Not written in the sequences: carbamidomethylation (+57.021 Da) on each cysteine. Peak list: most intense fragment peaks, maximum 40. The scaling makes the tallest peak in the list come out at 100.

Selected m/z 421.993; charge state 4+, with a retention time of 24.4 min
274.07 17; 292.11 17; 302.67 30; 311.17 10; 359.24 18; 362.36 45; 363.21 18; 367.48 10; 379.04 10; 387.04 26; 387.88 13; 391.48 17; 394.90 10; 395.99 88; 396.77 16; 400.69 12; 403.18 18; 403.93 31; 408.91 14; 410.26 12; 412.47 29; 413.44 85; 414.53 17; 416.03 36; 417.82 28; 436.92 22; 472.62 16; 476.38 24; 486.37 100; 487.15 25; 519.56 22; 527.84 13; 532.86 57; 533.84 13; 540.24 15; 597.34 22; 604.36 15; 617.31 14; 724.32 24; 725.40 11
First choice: KLHIEIVQPSHEVR (prob. 0.99)
Modifications: none
Molecular formula: C75H125N23O21
Calculated mass: 1683.9420 Da
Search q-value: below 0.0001
Precursor neutral mass: 1683.943 Da
Annotation: y2 at 274.07 | b5²⁺ at 311.17 | y3 at 403.18 | y8²⁺ at 476.38 | y9²⁺ at 532.86 | y4 at 540.24 | y10²⁺ at 597.34 | y6 at 724.32 | y6 13C at 725.40

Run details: Sample source (organism): Eubacterium limosum. Proteome of Eubacterium limosum grown on gamma-butyrobetaine to identify enzymes for its demethylation. Four biological replicate cultures were analyzed; comparison to lactate-grown cells comes from earlier datasets. For digestion, trypsin was used. For these measurements the instrument was Orbitrap Fusion. Fragment tolerance: 0.5 m/z.